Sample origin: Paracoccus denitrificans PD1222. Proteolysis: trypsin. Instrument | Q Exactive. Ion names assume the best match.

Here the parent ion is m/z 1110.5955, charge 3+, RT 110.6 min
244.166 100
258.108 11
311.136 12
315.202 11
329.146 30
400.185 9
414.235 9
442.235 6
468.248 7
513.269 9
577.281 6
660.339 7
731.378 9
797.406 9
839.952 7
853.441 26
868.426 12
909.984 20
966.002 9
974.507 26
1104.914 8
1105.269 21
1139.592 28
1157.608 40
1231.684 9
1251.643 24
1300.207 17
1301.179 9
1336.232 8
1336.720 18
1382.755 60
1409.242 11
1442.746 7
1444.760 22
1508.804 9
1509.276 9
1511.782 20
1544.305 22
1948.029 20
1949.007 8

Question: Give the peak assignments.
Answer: y2 (244.166); b3 (258.108); b4-H2O (311.136); y3 (315.202); b4 (329.146); a5 (414.235); b5 (442.235); internal PGVDV (468.248); b6 (513.269); y5 (577.281); b7 (660.339); b8 (731.378); b17++ (853.441); b9 (868.426); b18++ (909.984); b19-NH3++ (966.002); b19++ (974.507); precursor-NH3+++ (1104.914); y11-H2O (1139.592); y11 (1157.608); y23++ (1231.684); b13 (1251.643); y24++ (1300.207); y13 (1382.755); y26++ (1409.242); b28++ (1442.746); y27++ (1444.760); y14 (1511.782); b19 (1948.029)

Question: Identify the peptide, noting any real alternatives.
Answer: EGAAIAFAHGLNVHFGLIEPKPGVDVIMMAPK
Probability correct: 90%

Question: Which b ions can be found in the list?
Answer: b3, b4, b5, b6, b7, b8, b9, b13, b17, b18, b19 and b28.